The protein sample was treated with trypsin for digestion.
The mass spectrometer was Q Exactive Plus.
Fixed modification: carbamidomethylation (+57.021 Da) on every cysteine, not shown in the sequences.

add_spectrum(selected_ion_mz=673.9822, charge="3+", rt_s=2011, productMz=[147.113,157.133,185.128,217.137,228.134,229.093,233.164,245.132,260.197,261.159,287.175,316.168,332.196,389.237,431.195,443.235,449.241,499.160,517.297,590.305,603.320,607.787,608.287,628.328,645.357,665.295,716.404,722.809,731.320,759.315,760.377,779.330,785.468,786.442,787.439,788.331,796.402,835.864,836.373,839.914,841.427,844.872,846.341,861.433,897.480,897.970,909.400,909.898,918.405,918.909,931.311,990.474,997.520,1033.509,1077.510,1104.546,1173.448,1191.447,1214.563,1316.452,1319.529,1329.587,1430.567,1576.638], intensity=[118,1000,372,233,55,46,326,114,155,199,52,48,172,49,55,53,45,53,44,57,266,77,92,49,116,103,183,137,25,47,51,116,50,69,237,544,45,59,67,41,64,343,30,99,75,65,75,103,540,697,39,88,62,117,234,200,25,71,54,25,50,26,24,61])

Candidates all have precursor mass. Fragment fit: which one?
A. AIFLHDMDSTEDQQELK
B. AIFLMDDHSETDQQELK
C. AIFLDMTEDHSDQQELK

B = AIFLMDDHSETDQQELK. Matches (b and y ions) = 13 for A, 19 for B and 13 for C.

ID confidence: 0.99
Assigned peaks: 157.133 (a2+), 918.909 (y15++ isotope), 788.331 (y13++), 918.405 (y15++), 185.128 (b2+), 844.872 (y14++), 233.164 (IF-CO internal), 1077.510 (y9+), 217.137 (LM-CO internal), 261.159 (IF internal), 332.196 (b3+), 260.197 (y2+), 722.809 (y12++), 147.113 (y1+), 779.330 (y13-H2O++), 645.357 (y5+), 245.132 (LM internal), 665.295 (y11++), 909.898 (y15-NH3++), 861.433 (y7+), 608.287 (y10++ isotope), 990.474 (y8+), 607.787 (y10++), 909.400 (y15-H2O++), 836.373 (y14-NH3++), 835.864 (y14-H2O++), 1214.563 (y10+), 499.160 (MDDH internal), 760.377 (y6+), 389.237 (y3+), 628.328 (y5-NH3+), 517.297 (y4+), 1329.587 (y11+)